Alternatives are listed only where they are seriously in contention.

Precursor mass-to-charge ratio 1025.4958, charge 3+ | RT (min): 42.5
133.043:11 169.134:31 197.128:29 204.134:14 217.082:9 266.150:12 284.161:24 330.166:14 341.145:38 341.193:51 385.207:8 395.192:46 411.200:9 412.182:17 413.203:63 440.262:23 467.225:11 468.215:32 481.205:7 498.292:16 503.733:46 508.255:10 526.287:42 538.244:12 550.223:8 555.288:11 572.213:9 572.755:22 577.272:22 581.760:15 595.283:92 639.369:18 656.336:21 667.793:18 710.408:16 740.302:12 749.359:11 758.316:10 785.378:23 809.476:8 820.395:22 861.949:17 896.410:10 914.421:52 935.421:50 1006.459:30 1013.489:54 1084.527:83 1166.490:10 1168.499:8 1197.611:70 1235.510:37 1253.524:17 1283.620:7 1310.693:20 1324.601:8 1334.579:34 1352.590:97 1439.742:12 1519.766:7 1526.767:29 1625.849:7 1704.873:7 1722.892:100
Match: SPGPGAGAPGADAC[Carbamidomethyl]SVPVSEIIAVEETDVHGK - 70%; or PSGPGAGAPGADAC[Carbamidomethyl]SVPVSEIIAVEETDVHGK - 25%
Observed mass: 3073.466 Da
Fragment annotation, taking the likeliest candidate: 133.043 -> immonium C(cam), 169.134 -> int(VP-CO), 197.128 -> int(VP), 204.134 -> y(2), 217.082 -> int(SE), 266.150 -> int(SVP-H2O), 284.161 -> int(SVP), 330.166 -> int(SEI), 341.145 -> int(PGAD), 341.193 -> y(3), 412.182 -> int(PGADA), 413.203 -> int(PVSE), 440.262 -> y(4), 467.225 -> b(6), 526.287 -> int(PVSEI), 555.288 -> y(5), 572.213 -> int(PGADAC[Carbamidomethyl]), 577.272 -> b(8)-H2O, 595.283 -> b(8), 639.369 -> int(PVSEII), 656.336 -> y(6), 749.359 -> b(10), 785.378 -> y(7), 820.395 -> b(11), 861.949 -> y(16)^2, 896.410 -> y(8)-H2O, 914.421 -> y(8), 935.421 -> b(12), 1006.459 -> b(13), 1013.489 -> y(9), 1084.527 -> y(10), 1166.490 -> b(14), 1197.611 -> y(11), 1235.510 -> b(15)-H2O, 1253.524 -> b(15), 1310.693 -> y(12), 1324.601 -> a(16), 1334.579 -> b(16)-H2O, 1352.590 -> b(16), 1439.742 -> y(13), 1526.767 -> y(14), 1625.849 -> y(15), 1704.873 -> y(16)-H2O, 1722.892 -> y(16)

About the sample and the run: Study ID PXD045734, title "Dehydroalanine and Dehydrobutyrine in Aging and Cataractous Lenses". Material from Homo sapiens was analysed. Conditions of this sample: material: lens fiber cells; extract: urea-insoluble fraction. Digestion of the proteins employed trypsin. Spectra were recorded on Q Exactive using HCD fragmentation.